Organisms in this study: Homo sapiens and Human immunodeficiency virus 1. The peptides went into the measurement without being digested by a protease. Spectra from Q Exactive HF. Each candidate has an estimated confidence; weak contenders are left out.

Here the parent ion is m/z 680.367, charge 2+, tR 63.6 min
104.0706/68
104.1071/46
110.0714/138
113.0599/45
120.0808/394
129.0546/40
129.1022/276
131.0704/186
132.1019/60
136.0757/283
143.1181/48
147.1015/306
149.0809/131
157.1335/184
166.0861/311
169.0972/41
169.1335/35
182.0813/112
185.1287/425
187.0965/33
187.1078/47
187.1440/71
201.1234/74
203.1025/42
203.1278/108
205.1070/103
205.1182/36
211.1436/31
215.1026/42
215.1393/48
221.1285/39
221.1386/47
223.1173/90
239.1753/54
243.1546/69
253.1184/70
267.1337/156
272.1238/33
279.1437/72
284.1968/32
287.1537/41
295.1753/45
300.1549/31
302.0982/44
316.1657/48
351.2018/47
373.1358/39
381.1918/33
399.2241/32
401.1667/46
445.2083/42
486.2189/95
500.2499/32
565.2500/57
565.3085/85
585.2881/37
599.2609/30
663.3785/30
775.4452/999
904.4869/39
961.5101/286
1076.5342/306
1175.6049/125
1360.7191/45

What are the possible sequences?
IAVDGEPLGRVSF
Chance of being right: 99%

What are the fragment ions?
m/z 775.4452: y7
m/z 185.1287: b2
m/z 120.0808: Imm-F
m/z 166.0861: y1
m/z 1076.5342: y10
m/z 961.5101: y9
m/z 157.1335: a2
m/z 1175.6049: y11
m/z 565.3085: y5
m/z 253.1184: y2
m/z 187.1078: int(VS)
m/z 401.1667: int(VDGE)
m/z 302.0982: int(DGE)
m/z 215.1026: int(VD)
m/z 169.0972: int(VS-H2O)
m/z 904.4869: y8
m/z 585.2881: b6
m/z 272.1238: int(VDG)
m/z 284.1968: b3
m/z 399.2241: b4
m/z 211.1436: int(PL)